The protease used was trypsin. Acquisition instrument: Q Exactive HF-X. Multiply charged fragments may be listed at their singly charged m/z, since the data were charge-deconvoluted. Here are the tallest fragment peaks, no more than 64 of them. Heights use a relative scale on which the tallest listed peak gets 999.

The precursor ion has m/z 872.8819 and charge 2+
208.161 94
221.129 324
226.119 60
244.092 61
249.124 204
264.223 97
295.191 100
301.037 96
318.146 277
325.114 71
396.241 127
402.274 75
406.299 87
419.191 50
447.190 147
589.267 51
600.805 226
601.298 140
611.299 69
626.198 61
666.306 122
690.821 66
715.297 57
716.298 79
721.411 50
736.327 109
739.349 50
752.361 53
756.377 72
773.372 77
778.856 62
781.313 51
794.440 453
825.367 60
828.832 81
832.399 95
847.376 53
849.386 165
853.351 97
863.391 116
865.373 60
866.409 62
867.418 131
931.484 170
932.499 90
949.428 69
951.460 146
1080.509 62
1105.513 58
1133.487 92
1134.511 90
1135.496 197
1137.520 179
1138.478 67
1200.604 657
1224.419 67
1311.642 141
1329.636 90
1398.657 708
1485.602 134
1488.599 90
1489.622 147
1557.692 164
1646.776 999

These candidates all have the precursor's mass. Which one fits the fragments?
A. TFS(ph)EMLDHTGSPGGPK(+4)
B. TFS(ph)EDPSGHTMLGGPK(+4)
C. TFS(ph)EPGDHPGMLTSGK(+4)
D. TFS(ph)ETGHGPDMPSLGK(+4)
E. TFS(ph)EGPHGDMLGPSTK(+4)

TFS(ph)EPGDHPGMLTSGK(+4) (C).

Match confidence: high, 99%
Peak assignments: 208.161 y2 | 221.129 a2 | 249.124 b2 | 295.191 y3 | 318.146 b3-H3PO4 | 396.241 y4 | 447.190 b4-H3PO4 | 600.805 y12^2 | 716.298 b7-H3PO4 | 773.372 y15-H3PO4^2 | 794.440 y8 | 853.351 b8-H3PO4 | 931.484 y9 | 1138.478 b11-H3PO4 | 1200.604 y12 | 1311.642 y13-H2O | 1329.636 y13 | 1398.657 y14-H3PO4